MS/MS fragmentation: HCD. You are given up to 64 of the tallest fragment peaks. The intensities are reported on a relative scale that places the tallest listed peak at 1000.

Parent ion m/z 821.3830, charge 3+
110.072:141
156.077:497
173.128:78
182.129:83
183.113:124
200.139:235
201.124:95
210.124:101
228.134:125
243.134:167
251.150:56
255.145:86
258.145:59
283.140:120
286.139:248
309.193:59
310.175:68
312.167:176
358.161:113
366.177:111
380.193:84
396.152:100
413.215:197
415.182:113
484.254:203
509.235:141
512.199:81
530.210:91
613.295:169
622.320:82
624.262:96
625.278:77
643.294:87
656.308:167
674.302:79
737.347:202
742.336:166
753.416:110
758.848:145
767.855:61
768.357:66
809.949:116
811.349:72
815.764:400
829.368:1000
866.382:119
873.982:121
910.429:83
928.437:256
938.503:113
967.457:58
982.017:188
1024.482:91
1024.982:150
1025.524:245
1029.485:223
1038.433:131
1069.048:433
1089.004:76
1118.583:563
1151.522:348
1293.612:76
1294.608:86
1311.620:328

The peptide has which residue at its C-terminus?
H (histidine).

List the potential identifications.
GDLEDLEEHLPGQTVSEEATGVH
How sure: high, 99%

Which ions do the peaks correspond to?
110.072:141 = imm. H
156.077:497 = y1
173.128:78 = int. TV-CO
182.129:83 = unassigned
183.113:124 = int. TV-H2O
200.139:235 = unassigned
201.124:95 = int. TV
210.124:101 = unassigned
228.134:125 = unassigned
243.134:167 = int. LE
251.150:56 = int. HL
255.145:86 = y2
258.145:59 = a3
283.140:120 = int. PGQ
286.139:248 = b3
309.193:59 = unassigned
310.175:68 = unassigned
312.167:176 = y3
358.161:113 = int. DLE
366.177:111 = unassigned
380.193:84 = int. EHL
396.152:100 = int. EEH
413.215:197 = y4
415.182:113 = b4
484.254:203 = y5
509.235:141 = int. LEEH
512.199:81 = b5-H2O
530.210:91 = b5
613.295:169 = y6
622.320:82 = unassigned
624.262:96 = unassigned
625.278:77 = b6-H2O
643.294:87 = b6
656.308:167 = y13²⁺
674.302:79 = unassigned
737.347:202 = unassigned
742.336:166 = y7
753.416:110 = unassigned
758.848:145 = b14-H2O²⁺
767.855:61 = b14²⁺
768.357:66 = b14²⁺+i
809.949:116 = unassigned
811.349:72 = unassigned
815.764:400 = unassigned
829.368:1000 = y8
866.382:119 = unassigned
873.982:121 = unassigned
910.429:83 = y17²⁺
928.437:256 = y9
938.503:113 = unassigned
967.457:58 = unassigned
982.017:188 = unassigned
1024.482:91 = y19²⁺
1024.982:150 = y19²⁺+i
1025.524:245 = unassigned
1029.485:223 = y10
1038.433:131 = b9
1069.048:433 = unassigned
1089.004:76 = y20²⁺
1118.583:563 = unassigned
1151.522:348 = b10
1293.612:76 = y13-H2O
1294.608:86 = y13-H2O+i
1311.620:328 = y13

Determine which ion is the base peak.
The peak at m/z 829.368 is y8: the last 8 residues (SEEATGVH), charge 1+.

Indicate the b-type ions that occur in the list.
b3, b4, b5, b6, b9, b10 and b14.

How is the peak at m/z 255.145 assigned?
What appears at m/z 255.145 is y2, namely the last 2 residues (VH), charge 1+.